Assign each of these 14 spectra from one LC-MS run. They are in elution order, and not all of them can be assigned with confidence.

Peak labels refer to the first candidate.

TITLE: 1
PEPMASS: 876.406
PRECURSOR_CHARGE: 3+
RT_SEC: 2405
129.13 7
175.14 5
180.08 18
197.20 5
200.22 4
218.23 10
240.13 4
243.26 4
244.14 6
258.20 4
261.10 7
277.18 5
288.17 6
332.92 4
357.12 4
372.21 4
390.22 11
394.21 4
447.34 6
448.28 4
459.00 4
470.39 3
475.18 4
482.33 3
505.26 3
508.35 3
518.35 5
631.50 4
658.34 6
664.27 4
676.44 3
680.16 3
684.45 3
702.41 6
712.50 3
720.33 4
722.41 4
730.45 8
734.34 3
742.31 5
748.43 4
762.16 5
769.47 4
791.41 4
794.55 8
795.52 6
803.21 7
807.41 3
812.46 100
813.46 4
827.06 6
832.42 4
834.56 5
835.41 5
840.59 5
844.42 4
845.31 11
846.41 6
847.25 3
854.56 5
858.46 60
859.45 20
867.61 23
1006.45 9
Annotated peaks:
218.23	y2
447.34	y4
518.35	y5
676.44	y7
791.41	y8
1006.45	y11
835.41	y17^2+
261.10	b2
390.22	b3
702.41	b6
129.13	y1-18
200.22	y2-18
844.42	y9-18
845.31	y9-17
372.21	b3-18
812.46	b7-18
846.41	y9-17 13C
Leading candidate: LM[Oxidation]EIAQQQHAQQQAGSADASANN[Deamidated]AK, 85% / LM[Oxidation]EIAQQQHAQQQAGSADASAN[Deamidated]NAK, 10%
The doubt is over which residue is modified.
PTMs: oxidation on M2 and deamidation on N23 | Order not shown by the fragments: L1-M2, I4-Q6, H9-A14, G15-A17, A19-S20, N22-N23, A24-K25

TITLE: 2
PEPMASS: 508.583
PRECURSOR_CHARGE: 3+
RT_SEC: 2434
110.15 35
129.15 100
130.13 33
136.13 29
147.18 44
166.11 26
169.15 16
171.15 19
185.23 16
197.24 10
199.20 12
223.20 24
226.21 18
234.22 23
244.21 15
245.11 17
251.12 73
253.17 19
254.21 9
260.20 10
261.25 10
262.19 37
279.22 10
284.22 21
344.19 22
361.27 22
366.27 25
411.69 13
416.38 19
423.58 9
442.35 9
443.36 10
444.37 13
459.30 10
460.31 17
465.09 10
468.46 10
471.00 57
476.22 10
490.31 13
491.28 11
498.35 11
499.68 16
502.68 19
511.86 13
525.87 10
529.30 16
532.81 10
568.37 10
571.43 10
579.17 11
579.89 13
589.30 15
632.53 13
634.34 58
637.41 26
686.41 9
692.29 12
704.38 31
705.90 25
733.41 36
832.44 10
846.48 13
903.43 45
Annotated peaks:
147.18	y1
262.19	y2
361.27	y3
460.31	y4
589.30	y5
704.38	y6
832.44	y7
498.35	y8^2+
579.89	y9^2+
637.41	y10^2+
705.90	y11^2+
471.00	y11^3+
251.12	b2
366.27	b3
529.30	b4
692.29	b5
468.46	b7^2+
532.81	b8^2+
129.15	y1-18
244.21	y2-18
442.35	y4-18
223.20	a2
502.68	precursor-18^3+
110.15	immonium H
136.13	immonium Y
Leading candidate: LHDYYKDEVVN[Deamidated]K, 99%
PTMs: deamidation on N11 | Order not shown by the fragments: none

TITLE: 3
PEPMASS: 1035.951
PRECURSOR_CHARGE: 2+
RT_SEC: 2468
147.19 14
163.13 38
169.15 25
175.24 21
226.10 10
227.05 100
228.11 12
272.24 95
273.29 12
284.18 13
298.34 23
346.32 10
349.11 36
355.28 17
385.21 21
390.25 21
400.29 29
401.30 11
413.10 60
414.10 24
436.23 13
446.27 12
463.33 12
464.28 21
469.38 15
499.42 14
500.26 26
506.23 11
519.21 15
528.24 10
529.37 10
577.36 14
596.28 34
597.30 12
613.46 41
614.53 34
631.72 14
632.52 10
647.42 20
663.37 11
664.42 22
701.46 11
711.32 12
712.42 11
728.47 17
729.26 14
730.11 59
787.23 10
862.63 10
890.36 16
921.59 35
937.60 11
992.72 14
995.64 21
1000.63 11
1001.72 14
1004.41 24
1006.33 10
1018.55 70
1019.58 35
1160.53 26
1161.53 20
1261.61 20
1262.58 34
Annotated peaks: -
Leading candidate: unknown

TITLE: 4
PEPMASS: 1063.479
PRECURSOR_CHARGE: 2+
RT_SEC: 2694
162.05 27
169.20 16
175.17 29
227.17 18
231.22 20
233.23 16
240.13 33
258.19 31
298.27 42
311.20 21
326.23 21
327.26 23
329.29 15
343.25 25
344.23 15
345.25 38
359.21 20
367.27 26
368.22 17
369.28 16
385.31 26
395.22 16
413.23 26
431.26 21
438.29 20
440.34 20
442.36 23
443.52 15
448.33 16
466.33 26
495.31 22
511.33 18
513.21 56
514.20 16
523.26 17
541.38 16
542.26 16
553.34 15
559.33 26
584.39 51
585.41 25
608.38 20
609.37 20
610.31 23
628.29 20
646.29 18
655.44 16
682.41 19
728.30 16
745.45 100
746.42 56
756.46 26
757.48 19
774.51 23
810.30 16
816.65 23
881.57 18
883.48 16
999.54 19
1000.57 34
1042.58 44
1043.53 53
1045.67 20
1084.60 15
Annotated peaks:
162.05	y1
233.23	y2
745.45	y7
1042.58	y10
431.26	b4
559.33	b5
646.29	b6
774.51	b7
1084.60	b11
343.25	y3-18
413.23	b4-18
541.38	b5-18
542.26	b5-17
628.29	b6-18
756.46	b7-18
746.42	y7 13C
Leading candidate: EATEQSQPAAAPEAPASEQAE[Methyl], 40%

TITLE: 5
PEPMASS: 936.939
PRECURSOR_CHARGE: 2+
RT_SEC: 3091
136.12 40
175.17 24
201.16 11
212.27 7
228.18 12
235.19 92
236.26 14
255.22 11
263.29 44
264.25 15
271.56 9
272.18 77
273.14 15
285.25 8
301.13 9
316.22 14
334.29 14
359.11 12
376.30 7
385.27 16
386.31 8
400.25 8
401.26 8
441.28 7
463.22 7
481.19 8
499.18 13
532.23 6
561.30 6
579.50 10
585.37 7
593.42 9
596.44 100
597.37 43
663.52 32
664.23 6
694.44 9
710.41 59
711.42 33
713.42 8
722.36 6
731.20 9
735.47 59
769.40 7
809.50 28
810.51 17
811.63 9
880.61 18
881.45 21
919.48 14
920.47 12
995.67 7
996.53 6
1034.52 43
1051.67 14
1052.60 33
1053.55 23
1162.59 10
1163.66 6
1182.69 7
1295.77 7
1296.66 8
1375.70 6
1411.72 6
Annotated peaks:
175.17	y1
272.18	y2
385.27	y3
596.44	y5
810.51	y7
881.45	y8
441.28	y8^2+
995.67	y9
1052.60	y10
1295.77	y12
263.29	b2
334.29	b3
463.22	b4
1162.59	b11
255.22	y2-17
694.44	y6-17
316.22	b3-18
561.30	b5-17
235.19	a2
664.23	a6
597.37	y5 13C
811.63	y7 13C
1053.55	y10 13C
Leading candidate: YVAEDNEGNAVN[Deamidated]PNLPR, 65% / YVAEDNEGNAVNPN[Deamidated]LPR, 15% / YVAEDNEGN[Deamidated]AVNPNLPR, 5%
The doubt is over which residue is modified.

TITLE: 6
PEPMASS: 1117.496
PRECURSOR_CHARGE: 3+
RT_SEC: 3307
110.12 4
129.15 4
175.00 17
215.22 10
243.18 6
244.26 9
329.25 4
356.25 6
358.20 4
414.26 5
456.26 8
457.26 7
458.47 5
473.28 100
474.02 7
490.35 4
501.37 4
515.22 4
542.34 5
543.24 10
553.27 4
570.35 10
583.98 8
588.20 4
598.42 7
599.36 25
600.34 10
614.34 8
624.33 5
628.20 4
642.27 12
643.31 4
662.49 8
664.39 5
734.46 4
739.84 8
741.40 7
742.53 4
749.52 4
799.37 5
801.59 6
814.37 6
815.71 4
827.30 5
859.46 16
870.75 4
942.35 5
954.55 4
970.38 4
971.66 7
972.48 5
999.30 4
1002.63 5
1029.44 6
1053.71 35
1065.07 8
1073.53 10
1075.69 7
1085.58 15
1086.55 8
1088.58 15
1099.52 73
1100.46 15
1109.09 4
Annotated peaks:
175.00	y1
456.26	y4
827.30	y7
414.26	y7^2+
942.35	y8
1029.44	y9
583.98	y10^2+
739.84	y14^2+
243.18	b2
356.25	b3
1065.07	y21-18^2+
553.27	b5-18
1053.71	b30-18^3+
543.24	a5
215.22	a2 or y2-17
110.12	immonium H
Leading candidate: EILNTDSMHYHGSNTGN[Deamidated]GGVVHSDEIESHGR, 65% / EILN[Deamidated]TDSMHYHGSNTGNGGVVHSDEIESHGR, 10% / EILNTDSMHYHGSN[Deamidated]TGNGGVVHSDEIESHGR, 10%

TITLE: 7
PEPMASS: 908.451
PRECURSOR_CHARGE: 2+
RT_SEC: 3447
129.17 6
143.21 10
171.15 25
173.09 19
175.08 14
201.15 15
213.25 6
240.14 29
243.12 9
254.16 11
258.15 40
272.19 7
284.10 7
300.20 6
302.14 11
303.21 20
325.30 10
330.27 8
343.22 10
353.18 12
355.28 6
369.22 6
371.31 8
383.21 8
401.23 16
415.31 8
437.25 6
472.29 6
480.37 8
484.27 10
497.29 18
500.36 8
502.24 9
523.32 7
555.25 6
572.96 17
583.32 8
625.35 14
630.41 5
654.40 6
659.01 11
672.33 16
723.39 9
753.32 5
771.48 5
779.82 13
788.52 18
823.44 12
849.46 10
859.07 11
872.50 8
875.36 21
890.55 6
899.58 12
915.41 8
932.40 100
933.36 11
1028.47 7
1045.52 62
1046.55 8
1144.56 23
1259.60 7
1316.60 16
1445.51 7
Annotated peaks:
175.08	y1
303.21	y3
497.29	y4
625.35	y5
788.52	y6
875.36	y7
932.40	y8
1045.52	y9
523.32	y9^2+
1144.56	y10
572.96	y10^2+
1259.60	y11
630.41	y11^2+
1316.60	y12
659.01	y12^2+
723.39	y13^2+
779.82	y14^2+
823.44	y15^2+
859.07	y16^2+
171.15	b2
258.15	b3
371.31	b4
500.36	b5
672.33	b7
771.48	b8
480.37	y4-17
915.41	y8-17
240.14	b3-18
353.18	b4-18
654.40	b7-18
753.32	b8-18
143.21	a2
343.22	a4
472.29	a5
899.58	precursor-18^2+
933.36	y8 13C
1046.55	y9 13C
Leading candidate: VASIEGDVLGSYQH[Carbamidomethyl]GAR, 35% / VASLEGDVLGSYQH[Carbamidomethyl]GAR, 35%
The I/L forms fit the peaks equally well.

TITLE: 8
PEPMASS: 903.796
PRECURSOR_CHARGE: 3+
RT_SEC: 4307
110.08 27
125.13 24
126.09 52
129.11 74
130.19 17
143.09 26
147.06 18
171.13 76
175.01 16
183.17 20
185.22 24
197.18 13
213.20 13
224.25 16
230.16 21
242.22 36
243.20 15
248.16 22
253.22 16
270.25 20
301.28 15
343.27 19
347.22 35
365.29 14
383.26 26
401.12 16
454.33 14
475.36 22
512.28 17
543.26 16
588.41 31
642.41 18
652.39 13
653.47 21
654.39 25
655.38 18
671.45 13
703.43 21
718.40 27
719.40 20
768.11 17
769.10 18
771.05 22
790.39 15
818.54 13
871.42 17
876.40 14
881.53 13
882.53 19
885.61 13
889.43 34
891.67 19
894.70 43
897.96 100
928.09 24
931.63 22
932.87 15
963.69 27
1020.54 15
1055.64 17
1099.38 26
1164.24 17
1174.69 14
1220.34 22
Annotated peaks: -
Leading candidate: not identified

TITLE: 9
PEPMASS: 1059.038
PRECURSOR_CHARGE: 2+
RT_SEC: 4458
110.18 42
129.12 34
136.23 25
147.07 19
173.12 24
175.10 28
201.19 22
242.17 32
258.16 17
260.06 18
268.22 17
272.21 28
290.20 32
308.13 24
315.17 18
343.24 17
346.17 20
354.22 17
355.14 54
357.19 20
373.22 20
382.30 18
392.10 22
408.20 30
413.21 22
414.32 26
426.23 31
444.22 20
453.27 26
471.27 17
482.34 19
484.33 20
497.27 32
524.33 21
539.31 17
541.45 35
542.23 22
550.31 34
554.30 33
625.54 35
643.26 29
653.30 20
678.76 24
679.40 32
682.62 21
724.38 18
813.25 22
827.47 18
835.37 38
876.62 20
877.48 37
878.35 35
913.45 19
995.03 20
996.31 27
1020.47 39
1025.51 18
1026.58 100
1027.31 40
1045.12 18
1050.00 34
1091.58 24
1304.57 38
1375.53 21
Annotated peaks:
147.07	y1
392.10	y3
550.31	y5
679.40	y6
835.37	y8
1020.47	y10
1091.58	y11
1304.57	y14
653.30	y14^2+
1375.53	y15
201.19	b2
272.21	b3
373.22	b4
444.22	b5
643.26	b8
1026.58	b13
129.12	y1-18
355.14	b4-18
426.23	b5-18
497.27	b6-18
554.30	b7-18
724.38	b9-18
173.12	a2
1050.00	precursor-18^2+
Leading candidate: SLATAAGAVAGGVAGQGVQ[Deamidated]SAMNK, 95%
PTMs: deamidation on Q19 | Order not shown by the fragments: S1-L2, A6-A8, G11-V13, G15-Q16, G17-V18, S20-A21, M22-N23

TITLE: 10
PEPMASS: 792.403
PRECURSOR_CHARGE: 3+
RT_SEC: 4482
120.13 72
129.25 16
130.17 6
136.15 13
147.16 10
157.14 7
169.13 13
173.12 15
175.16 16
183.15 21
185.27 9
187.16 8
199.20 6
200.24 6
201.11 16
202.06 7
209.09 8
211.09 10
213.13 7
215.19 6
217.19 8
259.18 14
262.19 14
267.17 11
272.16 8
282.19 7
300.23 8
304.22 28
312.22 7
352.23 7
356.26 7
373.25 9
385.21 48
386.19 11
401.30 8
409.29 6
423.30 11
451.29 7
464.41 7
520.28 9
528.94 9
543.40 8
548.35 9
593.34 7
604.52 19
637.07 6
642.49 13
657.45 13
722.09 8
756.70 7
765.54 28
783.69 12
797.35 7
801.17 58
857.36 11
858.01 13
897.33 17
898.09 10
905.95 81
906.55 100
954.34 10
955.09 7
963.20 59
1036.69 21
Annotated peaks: -
Leading candidate: none found

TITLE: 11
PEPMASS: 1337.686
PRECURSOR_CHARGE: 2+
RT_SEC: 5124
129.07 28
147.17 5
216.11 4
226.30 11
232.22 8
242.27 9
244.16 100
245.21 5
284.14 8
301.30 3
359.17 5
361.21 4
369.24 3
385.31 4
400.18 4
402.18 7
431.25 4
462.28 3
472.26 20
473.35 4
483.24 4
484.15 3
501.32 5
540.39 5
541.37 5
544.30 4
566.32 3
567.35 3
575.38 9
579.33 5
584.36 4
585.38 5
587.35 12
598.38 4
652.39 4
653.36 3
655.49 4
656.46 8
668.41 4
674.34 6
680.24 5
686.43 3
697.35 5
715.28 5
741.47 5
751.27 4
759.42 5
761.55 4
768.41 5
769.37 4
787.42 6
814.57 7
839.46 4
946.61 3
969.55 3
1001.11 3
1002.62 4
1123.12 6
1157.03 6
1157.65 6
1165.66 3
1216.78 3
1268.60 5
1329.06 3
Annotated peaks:
147.17	y1
244.16	y2
359.17	y3
472.26	y4
587.35	y5
674.34	y6
787.42	y7
1002.62	y9
1165.66	y10
1123.12	y20^2+
656.46	b6
969.55	b9
1268.60	b12
129.07	y1-18
226.30	y2-18
284.14	b3-18
402.18	a4
473.35	y4 13C
Leading candidate: STLKPEGQQALDQLYSQLSN[Deamidated]LDPK, 98%
PTMs: deamidation on N20 | Order not shown by the fragments: S1-K4, P5-E6, G7-Q9, A10-D12, Q13-L14, S16-Q17

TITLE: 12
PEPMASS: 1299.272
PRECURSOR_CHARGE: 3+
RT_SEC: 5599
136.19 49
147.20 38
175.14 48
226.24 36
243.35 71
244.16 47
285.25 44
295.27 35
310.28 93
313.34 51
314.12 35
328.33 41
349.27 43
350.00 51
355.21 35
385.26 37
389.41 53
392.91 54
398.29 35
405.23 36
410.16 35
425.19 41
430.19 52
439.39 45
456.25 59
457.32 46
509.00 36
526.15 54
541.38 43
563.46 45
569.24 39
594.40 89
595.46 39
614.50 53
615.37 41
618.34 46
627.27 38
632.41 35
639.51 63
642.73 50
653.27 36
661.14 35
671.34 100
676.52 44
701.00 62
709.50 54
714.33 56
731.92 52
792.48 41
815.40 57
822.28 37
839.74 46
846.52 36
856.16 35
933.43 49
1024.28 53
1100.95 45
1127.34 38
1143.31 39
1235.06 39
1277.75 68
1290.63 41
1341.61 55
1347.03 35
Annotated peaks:
147.20	y1
310.28	y2
594.40	y5
709.50	y6
385.26	b4
456.25	b5
815.40	b9
136.19	immonium Y
595.46	y5 13C
Leading candidate: NQAAAMGGNVLYGVSSPSQGM[Oxidation]LSSFVPTASEMN[Deamidated]GQVYK at M+1, 45%

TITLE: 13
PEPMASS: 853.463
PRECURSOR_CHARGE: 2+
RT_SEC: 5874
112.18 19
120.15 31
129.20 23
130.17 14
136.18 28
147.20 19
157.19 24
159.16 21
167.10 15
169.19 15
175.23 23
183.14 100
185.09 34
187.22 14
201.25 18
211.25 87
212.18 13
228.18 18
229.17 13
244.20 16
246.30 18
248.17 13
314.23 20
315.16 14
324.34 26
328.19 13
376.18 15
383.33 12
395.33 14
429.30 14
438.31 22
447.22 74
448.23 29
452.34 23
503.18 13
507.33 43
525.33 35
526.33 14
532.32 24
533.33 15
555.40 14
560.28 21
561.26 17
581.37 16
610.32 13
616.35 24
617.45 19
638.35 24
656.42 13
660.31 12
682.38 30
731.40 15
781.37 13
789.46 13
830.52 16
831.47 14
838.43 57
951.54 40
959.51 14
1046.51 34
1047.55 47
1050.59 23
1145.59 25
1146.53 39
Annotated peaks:
147.20	y1
248.17	y2
395.33	y3
452.34	y4
581.37	y5
682.38	y6
781.37	y7
838.43	y8
951.54	y9
1050.59	y10
211.25	b2
324.34	b3
438.31	b4
525.33	b5
656.42	b6
129.20	y1-18
507.33	b5-18
638.35	b6-18
183.14	a2
120.15	immonium F
526.33	b5 13C
Leading candidate: [Delta:H(2)C(2)]-ALLNSMVIGVTEGFTK, 90%
PTMs: an acetaldehyde adduct on the N-terminus | Order not shown by the fragments: A1-L2

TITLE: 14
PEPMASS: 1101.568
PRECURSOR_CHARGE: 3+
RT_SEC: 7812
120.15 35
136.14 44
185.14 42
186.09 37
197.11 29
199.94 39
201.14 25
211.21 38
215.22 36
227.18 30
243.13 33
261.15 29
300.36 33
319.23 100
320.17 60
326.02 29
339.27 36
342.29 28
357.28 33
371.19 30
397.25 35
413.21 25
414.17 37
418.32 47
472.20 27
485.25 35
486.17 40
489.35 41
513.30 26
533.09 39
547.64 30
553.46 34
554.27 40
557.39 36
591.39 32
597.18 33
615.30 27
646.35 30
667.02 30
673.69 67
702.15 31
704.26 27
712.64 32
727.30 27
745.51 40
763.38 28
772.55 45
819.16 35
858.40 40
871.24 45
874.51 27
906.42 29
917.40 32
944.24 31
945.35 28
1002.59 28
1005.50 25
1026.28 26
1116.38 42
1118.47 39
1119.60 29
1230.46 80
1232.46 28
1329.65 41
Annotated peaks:
319.23	y3
418.32	y4
533.09	y5
646.35	y6
745.51	y7
874.51	y8
1002.59	y9
1116.38	y10
1230.46	y11
1329.65	y12
871.24	y16^2+
858.40	b8
1005.50	b9
1118.47	b10
1232.46	b11
727.30	y7-18
413.21	b4-18
120.15	immonium F
1119.60	b10 13C
Leading candidate: DLSDRLTGFLNNITLGELVNNQEVLDVSGR at M+1, 35% / DLSDRLTGFLNN[Deamidated]ITLGELVNNQEVLDVSGR, 30% / DLSDRLTGFLN[Deamidated]NITLGELVNNQEVLDVSGR, 10%

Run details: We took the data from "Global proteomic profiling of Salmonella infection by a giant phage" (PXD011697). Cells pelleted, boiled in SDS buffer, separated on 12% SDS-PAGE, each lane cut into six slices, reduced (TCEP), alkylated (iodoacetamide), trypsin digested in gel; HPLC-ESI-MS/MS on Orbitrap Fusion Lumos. Recorded for this sample: organism: Salmonella enterica serovar Typhimurium; material: cells; medium: M9CA medium with glucose. The sample was digested using trypsin. Analysis was carried out on Orbitrap Fusion Lumos. The fragment scans are low resolution (about ±0.5 m/z).